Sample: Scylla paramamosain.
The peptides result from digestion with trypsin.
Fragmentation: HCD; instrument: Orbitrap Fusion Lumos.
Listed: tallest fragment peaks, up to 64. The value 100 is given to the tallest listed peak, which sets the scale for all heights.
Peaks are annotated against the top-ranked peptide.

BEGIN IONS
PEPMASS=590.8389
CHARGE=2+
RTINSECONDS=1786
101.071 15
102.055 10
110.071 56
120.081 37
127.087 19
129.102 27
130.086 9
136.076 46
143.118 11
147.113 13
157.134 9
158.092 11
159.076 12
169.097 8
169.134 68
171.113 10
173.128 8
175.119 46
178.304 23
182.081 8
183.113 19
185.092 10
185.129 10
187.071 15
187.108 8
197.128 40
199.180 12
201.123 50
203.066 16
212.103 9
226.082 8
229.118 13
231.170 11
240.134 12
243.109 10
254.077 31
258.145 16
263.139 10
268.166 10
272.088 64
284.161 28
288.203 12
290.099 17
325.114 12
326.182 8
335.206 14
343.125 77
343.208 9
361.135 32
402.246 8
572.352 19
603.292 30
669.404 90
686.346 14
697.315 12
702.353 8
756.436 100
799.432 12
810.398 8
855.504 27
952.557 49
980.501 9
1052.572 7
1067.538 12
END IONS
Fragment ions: {"175.119": "y(1) +R", "402.246": "y(4) +VAG", "572.352": "y(6) +GL", "669.404": "y(7) +P", "335.206": "y(7)(2+)", "756.436": "y(8) +S", "855.504": "y(9) +V", "952.557": "y(10) +P", "229.118": "b(2) +EV", "158.092": "y(1)-NH3", "102.055": "a(1)", "201.123": "a(2)", "268.166": "int(PGL)", "284.161": "int(PVS)"}
Possible peptides:
1. EVPVSPGLVAGR (prob. 99%)
Chemical formula: C52H89N15O16 | Monoisotopic mass: 1179.6612 Da | Precursor error: +1.8 ppm | Intensity explained: 33% | Bond coverage: 7 of 11 | Taxon: Scylla paramamosain | Measured neutral mass: 1179.663 Da | Order not fixed by the main ion series: E1-V2, G7-L8, V9-G11